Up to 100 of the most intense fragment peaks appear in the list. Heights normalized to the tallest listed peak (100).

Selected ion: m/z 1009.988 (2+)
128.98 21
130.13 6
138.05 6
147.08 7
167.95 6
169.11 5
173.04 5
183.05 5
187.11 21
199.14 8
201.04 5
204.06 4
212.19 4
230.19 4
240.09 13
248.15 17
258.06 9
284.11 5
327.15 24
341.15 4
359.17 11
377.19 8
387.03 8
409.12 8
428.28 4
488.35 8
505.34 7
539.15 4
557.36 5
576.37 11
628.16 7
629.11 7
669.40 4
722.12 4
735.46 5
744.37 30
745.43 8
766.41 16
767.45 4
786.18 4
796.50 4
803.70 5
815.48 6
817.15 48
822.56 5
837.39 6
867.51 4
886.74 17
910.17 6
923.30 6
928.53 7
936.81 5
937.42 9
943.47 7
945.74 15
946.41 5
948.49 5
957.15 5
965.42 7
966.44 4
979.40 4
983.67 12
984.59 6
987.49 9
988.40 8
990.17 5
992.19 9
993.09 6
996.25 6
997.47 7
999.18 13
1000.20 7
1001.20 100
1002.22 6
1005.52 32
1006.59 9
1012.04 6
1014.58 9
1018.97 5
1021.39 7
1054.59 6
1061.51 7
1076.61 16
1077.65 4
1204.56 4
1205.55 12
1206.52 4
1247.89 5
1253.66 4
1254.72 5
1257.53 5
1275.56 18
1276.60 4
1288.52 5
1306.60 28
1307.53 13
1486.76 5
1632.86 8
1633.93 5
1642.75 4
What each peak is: none
Best match: no peptide assigned
Neutral mass: 2017.961 Da

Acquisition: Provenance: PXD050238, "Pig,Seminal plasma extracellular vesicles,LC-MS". The material is from Sus scrofa domesticus. The sample: strain: Yorkshire; material: seminal plasma extracellular vesicles; extract: ultracentrifugation-isolated vesicles, urea lysis, FASP trypsin digest. The sample was digested using trypsin. Acquisition details: instrument Orbitrap Fusion, fragmentation HCD. Fragment tolerance: 0.5 m/z.